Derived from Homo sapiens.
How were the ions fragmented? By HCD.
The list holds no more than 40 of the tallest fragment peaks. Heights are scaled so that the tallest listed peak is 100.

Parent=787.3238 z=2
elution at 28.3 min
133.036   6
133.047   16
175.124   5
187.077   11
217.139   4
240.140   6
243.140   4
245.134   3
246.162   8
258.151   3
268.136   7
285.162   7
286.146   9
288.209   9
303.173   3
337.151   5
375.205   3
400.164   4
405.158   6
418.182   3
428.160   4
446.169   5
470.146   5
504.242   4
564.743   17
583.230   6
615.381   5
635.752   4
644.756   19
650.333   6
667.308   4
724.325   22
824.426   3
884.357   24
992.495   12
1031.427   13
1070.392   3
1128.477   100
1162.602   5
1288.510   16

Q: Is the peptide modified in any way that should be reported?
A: Yes. Modification entry: carbamidomethylation on C4 and carbamidomethylation on C7.

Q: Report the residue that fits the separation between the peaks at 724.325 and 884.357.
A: They sit 160.032 apart, and that matches cysteine (C) with carbamidomethylation (residue mass 160.031).

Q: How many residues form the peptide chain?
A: 13 residues long.

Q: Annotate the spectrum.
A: 504.242 is y4, 667.308 is y5 +Y, 724.325 is y6 +G, 884.357 is y7 +C(+57.02), 1031.427 is y8 +F, 1128.477 is y9 +P, 564.743 is y9^2, 1288.510 is y10 +C(+57.02), 644.756 is y10^2, 446.169 is b4, 635.752 is y10-H2O^2, 428.160 is b4-H2O, 405.158 is int C(+57.02)PF

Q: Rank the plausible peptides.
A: EGVC(+57.02)PFC(+57.02)GYEEAR - 0.99

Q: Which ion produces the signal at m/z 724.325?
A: The identity of the m/z 724.325 peak is y6: the last 6 residues (GYEEAR), charge 1+.

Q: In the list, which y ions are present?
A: y4, y5, y6, y7, y8, y9 and y10.